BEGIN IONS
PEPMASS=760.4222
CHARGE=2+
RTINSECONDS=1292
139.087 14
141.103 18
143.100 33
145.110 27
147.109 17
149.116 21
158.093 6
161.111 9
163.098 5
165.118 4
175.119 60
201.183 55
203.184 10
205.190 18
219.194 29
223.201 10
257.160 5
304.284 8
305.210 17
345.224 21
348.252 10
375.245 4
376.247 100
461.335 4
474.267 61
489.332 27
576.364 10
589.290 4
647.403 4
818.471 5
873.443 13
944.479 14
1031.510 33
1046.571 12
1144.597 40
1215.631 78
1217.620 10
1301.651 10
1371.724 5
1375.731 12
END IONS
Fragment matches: y1 +R = 175.119 | y3 +AV = 345.224 | y4 +E = 474.267 | y5 +D = 589.290 | y8 +GNI = 873.443 | y9 +A = 944.479 | y10 +S = 1031.510 | y11 +L = 1144.597 | b1 +[iTRAQ8plex]-A = 376.247 | b2 +L = 489.332 | b3 +S = 576.364 | b4 +A = 647.403 | b6 +GN = 818.471 | b8 +ID = 1046.571 | y1-NH3 = 158.093 | y2-NH3 = 257.160 | a1 = 348.252 | a2 = 461.335 | intact tag = 305.210
Proposed sequence: [iTRAQ8plex]-ALSAGNIDEAVR (99%)
Mods: an iTRAQ 8-plex tag on the N-terminus
Elemental formula: C57[13C]7H110N19[15N]O22
Calculated mass: 1518.8309 Da
Mass error: -0.7 ppm
Share of listed intensity explained: 53%
Bonds covered: 9 of 11
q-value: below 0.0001
From protein: Stress-induced-phosphoprotein 1 (A0A3Q1GF25)
Organism: Acanthochromis polyacanthus
Precursor neutral mass: 1518.830 Da

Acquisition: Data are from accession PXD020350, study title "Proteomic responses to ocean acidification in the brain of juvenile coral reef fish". Sample from Acanthochromis polyacanthus. The sample: material: whole brain; time: juvenile, 5 weeks old; extract: protein, tryptic peptides, SCX fractionated; mixed channels: control and elevated CO2 (short-term, long-term, inter-generational) for sensitive and tolerant parental phenotypes. The proteins had been digested by trypsin. Measurements were performed with Q Exactive HF as the instrument.